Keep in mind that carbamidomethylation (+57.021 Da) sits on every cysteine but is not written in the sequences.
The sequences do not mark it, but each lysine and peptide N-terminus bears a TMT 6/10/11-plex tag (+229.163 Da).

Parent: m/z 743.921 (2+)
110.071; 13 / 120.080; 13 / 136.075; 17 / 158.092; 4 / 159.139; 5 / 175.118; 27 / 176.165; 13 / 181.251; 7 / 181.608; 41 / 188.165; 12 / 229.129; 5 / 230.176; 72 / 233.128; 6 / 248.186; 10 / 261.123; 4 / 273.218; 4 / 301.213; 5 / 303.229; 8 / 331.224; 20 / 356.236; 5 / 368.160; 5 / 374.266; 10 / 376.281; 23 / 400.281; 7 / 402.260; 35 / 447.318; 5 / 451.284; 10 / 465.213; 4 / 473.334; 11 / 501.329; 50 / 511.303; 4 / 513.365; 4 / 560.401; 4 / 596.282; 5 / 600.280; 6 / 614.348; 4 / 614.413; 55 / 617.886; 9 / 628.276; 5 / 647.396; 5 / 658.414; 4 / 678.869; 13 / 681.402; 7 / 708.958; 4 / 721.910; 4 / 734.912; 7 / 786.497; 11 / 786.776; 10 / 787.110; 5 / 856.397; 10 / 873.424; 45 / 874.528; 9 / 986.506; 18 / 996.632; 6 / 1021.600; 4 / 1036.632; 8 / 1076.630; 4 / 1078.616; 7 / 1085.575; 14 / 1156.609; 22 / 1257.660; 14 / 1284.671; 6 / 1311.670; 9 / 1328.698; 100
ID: TAVIPYFGYAR [very strong]
Molecular formula: C69[13C]4H108N15[15N]O17 | Monoisotopic mass: 1485.8183 Da | Matched intensity: 47% | Protein: Ribose-phosphate pyrophosphokinase (prs, P0A719) | Position in protein: 86-96 | Species: Escherichia coli | Observed mass: 1485.827 Da | Specificity: one end was not made by the enzyme | Order not fixed by the main ion series: P5-Y6, Y9-A10
Explained peaks: 120.080 (imm(F)), 136.075 (imm(Y)), 158.092 (y1-NH3+), 175.118 (y1+), 229.129 (y2-NH3+), 233.128 (int(PY-CO)), 261.123 (int(PY)), 303.229 (a1+), 331.224 (b1+), 368.160 (int(YFG)), 374.266 (a2+), 402.260 (b2+), 465.213 (int(PYFG)), 473.334 (a3+), 501.329 (b3+), 596.282 (y5-NH3+), 614.413 (b4+), 628.276 (int(PYFGY)), 734.912 (precursor-H2O++), 856.397 (y7-NH3+), 873.424 (y7+), 874.528 (b6+), 986.506 (y8+), 1021.600 (b7+), 1078.616 (b8+), 1085.575 (y9+), 1156.609 (y10+)

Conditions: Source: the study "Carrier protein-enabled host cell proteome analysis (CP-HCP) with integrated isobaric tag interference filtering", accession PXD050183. The origin of the sample is Escherichia coli. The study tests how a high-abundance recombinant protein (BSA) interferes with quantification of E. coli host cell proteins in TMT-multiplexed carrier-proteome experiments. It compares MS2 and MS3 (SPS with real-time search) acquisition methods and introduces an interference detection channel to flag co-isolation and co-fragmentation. Proteolysis: trypsin. The spectra come from Orbitrap Fusion, and fragmentation was by HCD.